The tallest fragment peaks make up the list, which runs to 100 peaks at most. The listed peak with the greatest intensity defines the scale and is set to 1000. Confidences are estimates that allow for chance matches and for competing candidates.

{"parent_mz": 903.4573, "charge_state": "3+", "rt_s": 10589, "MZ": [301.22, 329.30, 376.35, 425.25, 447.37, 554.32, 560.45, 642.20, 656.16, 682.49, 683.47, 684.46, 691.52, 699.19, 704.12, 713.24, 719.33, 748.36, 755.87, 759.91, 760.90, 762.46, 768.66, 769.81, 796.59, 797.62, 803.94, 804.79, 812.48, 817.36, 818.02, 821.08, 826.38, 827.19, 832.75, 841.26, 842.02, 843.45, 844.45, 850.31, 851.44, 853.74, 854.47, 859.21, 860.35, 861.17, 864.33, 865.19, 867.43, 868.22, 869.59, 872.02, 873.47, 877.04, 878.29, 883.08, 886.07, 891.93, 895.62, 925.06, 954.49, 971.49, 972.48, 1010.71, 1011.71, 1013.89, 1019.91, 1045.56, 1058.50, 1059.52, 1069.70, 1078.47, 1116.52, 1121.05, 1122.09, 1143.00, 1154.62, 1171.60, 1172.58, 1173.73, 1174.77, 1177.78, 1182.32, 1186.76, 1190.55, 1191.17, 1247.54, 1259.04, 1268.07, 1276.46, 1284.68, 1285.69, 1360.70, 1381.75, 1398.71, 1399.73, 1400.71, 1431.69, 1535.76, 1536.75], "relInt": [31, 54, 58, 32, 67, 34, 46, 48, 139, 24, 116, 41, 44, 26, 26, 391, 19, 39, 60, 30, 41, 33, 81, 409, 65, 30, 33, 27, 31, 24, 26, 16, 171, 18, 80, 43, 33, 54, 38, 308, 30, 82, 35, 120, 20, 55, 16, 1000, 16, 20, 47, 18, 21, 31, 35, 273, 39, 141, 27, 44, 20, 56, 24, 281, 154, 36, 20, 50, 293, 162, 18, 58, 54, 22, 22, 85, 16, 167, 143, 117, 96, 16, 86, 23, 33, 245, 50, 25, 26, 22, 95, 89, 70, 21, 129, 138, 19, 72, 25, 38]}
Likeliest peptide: [+229.1629]-VPSGLIVDYHNLLSQC[+57.0215]EESYR [confident]
Mods: a TMT 6/10/11-plex tag on the N-terminus and carbamidomethylation on C16 | Molecular formula: C116[13C]4H187N30[15N]O38S | Intensity explained: 48% | Cleavages seen: 13 of 20 | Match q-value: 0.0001 | From protein: SHC SH2 domain-binding protein 1 (SHCBP1, Q8NEM2) | Taxon: Homo sapiens
Peak annotations: a1 (301.22) | b1 (329.30) | y3 (425.25) | y4 (554.32) | b10++ (656.16) | b5 or y5 (683.47) | b11++ (713.24) | y12++ (768.66) | b12++ (769.81) | b6 (796.59) | b6 13C (797.62) | y6-NH3 or b13++ (826.38) | y6 (843.45) | y6 13C (844.45) | y13++ (850.31) | b14++ (869.59) | b7 (895.62) | y7 (971.49) | y7 13C (972.48) | b8 (1010.71) | b8 13C (1011.71) | y8 (1058.50) | y8 13C (1059.52) | b18++ (1143.00) | y9 (1171.60) | y9 13C (1172.58) | y20++ (1190.55) | y10 (1284.68) | y10 13C (1285.69) | y11 (1398.71) | y11 13C (1399.73) | y12 (1535.76)

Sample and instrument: organism=Homo sapiens. Enzyme: trypsin. Recorded with CID fragmentation (instrument: Orbitrap Fusion Lumos). Expect fragment mass errors of up to 0.5 m/z.